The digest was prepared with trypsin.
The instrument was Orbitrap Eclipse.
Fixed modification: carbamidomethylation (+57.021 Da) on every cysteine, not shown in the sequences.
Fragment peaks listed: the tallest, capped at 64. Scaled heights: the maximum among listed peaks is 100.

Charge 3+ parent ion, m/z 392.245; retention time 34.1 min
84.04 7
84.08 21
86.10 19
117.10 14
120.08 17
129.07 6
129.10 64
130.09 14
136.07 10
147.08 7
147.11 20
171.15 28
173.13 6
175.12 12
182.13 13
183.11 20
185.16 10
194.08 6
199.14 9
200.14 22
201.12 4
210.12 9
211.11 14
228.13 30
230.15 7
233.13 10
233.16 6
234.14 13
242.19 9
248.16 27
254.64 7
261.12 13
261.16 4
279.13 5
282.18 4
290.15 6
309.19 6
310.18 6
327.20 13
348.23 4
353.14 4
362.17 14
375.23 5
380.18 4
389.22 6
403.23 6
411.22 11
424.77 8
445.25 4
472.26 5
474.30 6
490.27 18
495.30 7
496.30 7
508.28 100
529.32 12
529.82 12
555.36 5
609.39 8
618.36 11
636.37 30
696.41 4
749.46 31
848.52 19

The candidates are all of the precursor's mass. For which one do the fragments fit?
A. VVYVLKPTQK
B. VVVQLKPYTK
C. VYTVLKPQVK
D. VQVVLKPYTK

(D)

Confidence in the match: 99%
Identified fragments: y4 at 508.28, y1-18 at 129.10, y6 at 749.46, b2 at 228.13, y5 at 636.37, VV-28 internal at 171.15, y2 at 248.16, a2 at 200.14, imm(K-17) at 84.08, y1 at 147.11, y7 at 848.52, imm(L/I) at 86.10, y4-18 at 490.27, PYT internal at 362.17, b2-17 at 211.11, y1-17 at 130.09, b3 at 327.20, PY internal at 261.12, y9-17^2 at 529.82, y9-18^2 at 529.32, y5-18 at 618.36, y3 at 411.22, PY-28 internal at 233.13, imm(Y) at 136.07, VV internal at 199.14, LK internal at 242.19, b2-18 at 210.12, y7^2 at 424.77, y4^2 at 254.64, y2-18 at 230.15, imm(Q-17) at 84.04, b3-17 at 310.18, y8^2 at 474.30, KPY internal at 389.22, b3-18 at 309.19, y6^2 at 375.23